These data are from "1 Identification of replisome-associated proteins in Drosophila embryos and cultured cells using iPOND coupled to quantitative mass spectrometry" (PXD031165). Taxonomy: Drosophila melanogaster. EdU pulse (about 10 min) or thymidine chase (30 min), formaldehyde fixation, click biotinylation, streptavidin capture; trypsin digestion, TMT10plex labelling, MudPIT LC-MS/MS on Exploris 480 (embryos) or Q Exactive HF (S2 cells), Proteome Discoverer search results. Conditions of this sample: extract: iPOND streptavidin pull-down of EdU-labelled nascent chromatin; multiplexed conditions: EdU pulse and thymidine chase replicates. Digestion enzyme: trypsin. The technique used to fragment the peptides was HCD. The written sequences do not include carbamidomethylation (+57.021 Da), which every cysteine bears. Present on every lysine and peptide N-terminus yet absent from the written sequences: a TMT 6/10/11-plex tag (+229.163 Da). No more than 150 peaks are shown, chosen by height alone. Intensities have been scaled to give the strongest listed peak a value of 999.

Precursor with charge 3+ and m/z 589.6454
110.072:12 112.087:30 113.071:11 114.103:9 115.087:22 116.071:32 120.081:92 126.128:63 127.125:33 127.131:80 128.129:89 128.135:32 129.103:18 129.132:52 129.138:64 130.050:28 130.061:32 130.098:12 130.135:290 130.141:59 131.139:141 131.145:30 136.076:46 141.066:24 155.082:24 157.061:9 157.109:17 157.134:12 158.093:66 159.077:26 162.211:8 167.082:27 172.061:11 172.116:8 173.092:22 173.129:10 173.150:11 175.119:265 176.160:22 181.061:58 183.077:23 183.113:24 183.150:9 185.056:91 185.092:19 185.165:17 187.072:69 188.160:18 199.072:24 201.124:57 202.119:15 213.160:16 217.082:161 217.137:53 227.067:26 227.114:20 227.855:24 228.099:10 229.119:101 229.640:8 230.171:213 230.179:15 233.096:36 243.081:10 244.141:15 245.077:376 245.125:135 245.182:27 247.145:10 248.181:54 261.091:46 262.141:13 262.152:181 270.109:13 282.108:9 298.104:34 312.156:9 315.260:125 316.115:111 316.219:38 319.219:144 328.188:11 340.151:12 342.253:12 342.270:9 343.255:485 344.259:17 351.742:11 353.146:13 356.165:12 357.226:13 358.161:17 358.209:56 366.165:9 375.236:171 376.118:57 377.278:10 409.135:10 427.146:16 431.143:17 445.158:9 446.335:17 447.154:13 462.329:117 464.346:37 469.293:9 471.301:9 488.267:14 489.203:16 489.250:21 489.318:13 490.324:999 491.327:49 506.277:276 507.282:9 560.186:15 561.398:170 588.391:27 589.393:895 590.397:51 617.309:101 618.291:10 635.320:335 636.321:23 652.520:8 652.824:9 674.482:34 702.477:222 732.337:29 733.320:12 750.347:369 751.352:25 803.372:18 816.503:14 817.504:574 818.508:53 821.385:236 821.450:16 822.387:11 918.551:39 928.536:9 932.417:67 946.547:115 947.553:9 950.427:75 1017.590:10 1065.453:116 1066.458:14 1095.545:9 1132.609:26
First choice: LFVLDEADEMLSR
Certainty: very high
PTMs: only the fixed ones | Theoretical neutral mass: 1765.9123 Da | Precursor mass error: +1.2 ppm | Share of listed intensity explained: 78% | Bonds covered: 11 of 12 | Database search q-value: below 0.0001 | Observed mass: 1765.914 Da
Annotated peaks:
175.119: y1+ +R
262.152: y2+ +S
375.236: y3+ +L
506.277: y4+ +M
635.320: y5+ +E
750.347: y6+ +D
821.385: y7+ +A
950.427: y8+ +E
1065.453: y9+ +D
343.255: b1+ +L
490.324: b2+ +F
702.477: b4+ +VL
817.504: b5+ +D
946.547: b6+ +E
1017.590: b7+ +A
1132.609: b8+ +D
157.109: y1-H2O+
158.093: y1-NH3+
244.141: y2-H2O+
245.125: y2-NH3+
357.226: y3-H2O+
358.209: y3-NH3+
488.267: y4-H2O+
489.250: y4-NH3+
617.309: y5-H2O+
618.291: y5-NH3+
732.337: y6-H2O+
733.320: y6-NH3+
803.372: y7-H2O+
932.417: y8-H2O+
928.536: b6-H2O+
315.260: a1+
462.329: a2+
561.398: a3+
674.482: a4+
918.551: a6+
159.077: int(AD-CO)
173.129: int(LS-CO)
183.113: int(LS-H2O)
185.165: int(VL-CO)
187.072: int(AD)
201.124: int(LS)
213.160: int(VL)
217.082: int(DE-CO)
227.067: int(DE-H2O)
229.119: int(LD)
233.096: int(EM-CO)
243.081: int(EM-H2O)
245.077: int(DE)
247.145: int(FV)
261.091: int(EM)
298.104: int(DEA-H2O)
316.115: int(DEA)
328.188: int(VLD)
340.151: int(LDE-H2O)
358.161: int(LDE)
376.118: int(DEM)
431.143: int(DEAD)
445.158: int(EADE)
447.154: int(ADEM)
489.203: int(DEML)
112.087: Imm-R-NH3
120.081: Imm-F
230.171: whole tag
126.128: reporter
127.125: reporter
127.131: reporter
128.129: reporter
128.135: reporter
129.132: reporter
129.138: reporter
130.135: reporter
130.141: reporter
131.139: reporter
131.145: reporter
344.259: b1+ M+1
491.327: b2+ M+1
507.282: y4+ M+1
636.321: y5+ M+1
751.352: y6+ M+1
818.508: b5+ M+1
822.387: y7+ M+1
947.553: b6+ M+1
1066.458: y9+ M+1